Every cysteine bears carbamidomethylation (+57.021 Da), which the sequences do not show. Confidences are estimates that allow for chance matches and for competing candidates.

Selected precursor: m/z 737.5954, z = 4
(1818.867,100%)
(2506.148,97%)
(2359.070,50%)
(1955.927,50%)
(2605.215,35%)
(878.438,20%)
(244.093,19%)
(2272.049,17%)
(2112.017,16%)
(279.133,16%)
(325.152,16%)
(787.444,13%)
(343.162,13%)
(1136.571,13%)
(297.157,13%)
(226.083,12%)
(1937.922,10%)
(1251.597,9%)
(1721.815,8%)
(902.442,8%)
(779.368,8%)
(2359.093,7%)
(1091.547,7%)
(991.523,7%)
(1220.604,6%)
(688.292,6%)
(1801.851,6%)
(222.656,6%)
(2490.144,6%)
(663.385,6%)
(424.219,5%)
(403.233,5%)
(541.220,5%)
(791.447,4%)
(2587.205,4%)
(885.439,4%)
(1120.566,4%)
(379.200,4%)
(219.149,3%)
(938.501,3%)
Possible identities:
  ENVVFSCGVHPLNQDDAYDVEDLRR, probability 99%
Calculated monoisotopic mass: 2946.3566 Da
Matched intensity: 78%
From protein: Metal-dependent hydrolase (HWQ14_18795, A0A7H8UJ68)
Taxon: Enterobacter cloacae
Measured neutral mass: 2946.352 Da
Labelled peaks: 222.656 y3++; 787.444 y6; 1136.571 y9; 1251.597 y10; 1721.815 y14; 1818.867 y15; 1955.927 y16; 2112.017 y18; 2272.049 y19; 2359.070 y20; 2506.148 y21; 2605.215 y22; 244.093 b2; 343.162 b3; 885.439 y7-NH3; 1801.851 y15-NH3; 1937.922 y16-H2O; 2587.205 y22-H2O; 226.083 b2-H2O; 325.152 b3-H2O; 424.219 b4-H2O

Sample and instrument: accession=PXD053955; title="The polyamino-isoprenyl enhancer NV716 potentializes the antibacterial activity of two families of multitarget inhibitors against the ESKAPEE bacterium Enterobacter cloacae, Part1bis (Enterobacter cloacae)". Organism(s): Enterobacter cloacae. The sample: strain: ATCC 23355; material: cell lysate; extract: streptavidin enrichment of click-labelled proteins. Enzyme: trypsin. Acquisition instrument: Q Exactive Plus. Fragment m/z values are singly charged equivalents where a charge could be assigned, and as recorded otherwise.